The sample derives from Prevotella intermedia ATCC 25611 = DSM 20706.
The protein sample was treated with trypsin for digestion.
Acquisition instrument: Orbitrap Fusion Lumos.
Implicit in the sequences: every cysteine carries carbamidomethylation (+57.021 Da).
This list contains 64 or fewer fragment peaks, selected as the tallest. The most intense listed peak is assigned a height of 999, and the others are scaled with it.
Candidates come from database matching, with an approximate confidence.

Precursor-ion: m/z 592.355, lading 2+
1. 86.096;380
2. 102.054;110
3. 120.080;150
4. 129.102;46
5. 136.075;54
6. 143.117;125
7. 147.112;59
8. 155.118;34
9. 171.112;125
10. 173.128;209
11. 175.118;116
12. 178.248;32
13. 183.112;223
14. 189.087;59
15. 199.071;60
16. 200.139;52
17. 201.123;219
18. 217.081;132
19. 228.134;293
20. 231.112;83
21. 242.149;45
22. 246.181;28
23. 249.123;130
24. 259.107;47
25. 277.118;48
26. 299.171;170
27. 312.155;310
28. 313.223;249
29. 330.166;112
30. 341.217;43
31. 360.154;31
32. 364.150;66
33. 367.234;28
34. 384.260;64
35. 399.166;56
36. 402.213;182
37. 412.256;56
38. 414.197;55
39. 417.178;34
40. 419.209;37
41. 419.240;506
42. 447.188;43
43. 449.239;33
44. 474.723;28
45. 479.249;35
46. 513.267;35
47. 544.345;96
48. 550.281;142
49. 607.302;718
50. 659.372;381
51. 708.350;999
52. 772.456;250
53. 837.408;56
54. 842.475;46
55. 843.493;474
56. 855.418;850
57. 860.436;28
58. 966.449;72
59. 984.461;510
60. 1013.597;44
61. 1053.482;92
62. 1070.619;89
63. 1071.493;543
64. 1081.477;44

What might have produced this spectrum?
LGGIALN(+0.98)GQLVK - 99%

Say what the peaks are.
147.112: y1
246.181: y2
544.345: y5
659.372: y6
772.456: y7
843.493: y8
1013.597: y10
1070.619: y11
171.112: b2
228.134: b3
341.217: b4
412.256: b5
129.102: y1-H2O
143.117: a2
200.139: a3
313.223: a4
384.260: a5
242.149: internal GIA
299.171: internal GQL
414.197: internal LN(+0.98)GQ
86.096: immonium L/I

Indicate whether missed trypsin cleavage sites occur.
It has none.

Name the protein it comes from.
Peptidase (CTI16_09545, A0AAJ3RHE9), residues 352 to 363 (not unique: other genes encoding it, 7).

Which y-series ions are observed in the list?
y1, y2, y5, y6, y7, y8, y10 and y11.

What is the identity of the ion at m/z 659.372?
The signal at m/z 659.372 corresponds to y6, namely the last 6 residues (NGQLVK), charge 1+.